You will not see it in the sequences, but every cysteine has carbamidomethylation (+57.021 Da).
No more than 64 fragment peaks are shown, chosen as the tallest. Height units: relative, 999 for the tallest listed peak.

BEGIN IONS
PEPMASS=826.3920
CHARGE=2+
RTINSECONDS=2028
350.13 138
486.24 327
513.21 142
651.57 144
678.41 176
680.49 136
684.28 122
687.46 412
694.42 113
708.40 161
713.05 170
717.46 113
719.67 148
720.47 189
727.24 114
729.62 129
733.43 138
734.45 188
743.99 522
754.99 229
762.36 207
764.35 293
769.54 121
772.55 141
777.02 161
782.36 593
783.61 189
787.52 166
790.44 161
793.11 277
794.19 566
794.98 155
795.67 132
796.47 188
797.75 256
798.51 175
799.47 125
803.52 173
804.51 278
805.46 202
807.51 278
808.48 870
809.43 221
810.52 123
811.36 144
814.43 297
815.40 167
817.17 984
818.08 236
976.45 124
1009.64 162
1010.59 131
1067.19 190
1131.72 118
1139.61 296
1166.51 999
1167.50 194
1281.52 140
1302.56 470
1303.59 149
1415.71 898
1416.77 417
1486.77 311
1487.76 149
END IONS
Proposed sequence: ISGLDPHQQYYIAM[+15.9949] (0.99)
PTMs: oxidation on M14; Chemical formula: C74H110N18O23S; Calculated monoisotopic mass: 1650.7712 Da; Matched intensity: 42%; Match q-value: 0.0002; Precursor neutral mass: 1650.769 Da; Specificity: one end was not made by the enzyme
Annotated peaks:
350.13,y(3)
513.21,y(4)
804.51,y(6)
1166.51,y(9)
1281.52,y(10)
486.24,b(5)
720.47,b(7)
976.45,b(9)
1139.61,b(10)
1302.56,b(11)
1415.71,b(12)
708.40,b(12)^2
1486.77,b(13)
743.99,b(13)^2
817.17,precursor-18^2
1167.50,y(9) isotope
1303.59,b(11) isotope
1416.77,b(12) isotope
1487.76,b(13) isotope

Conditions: Sample details: run type: standard; material: synthetic tryptic peptide pool. For these measurements the instrument was Orbitrap Fusion ETD and fragmentation was done by CID. Fragment tolerance: 0.5 m/z. Sample: chemically synthesised peptides.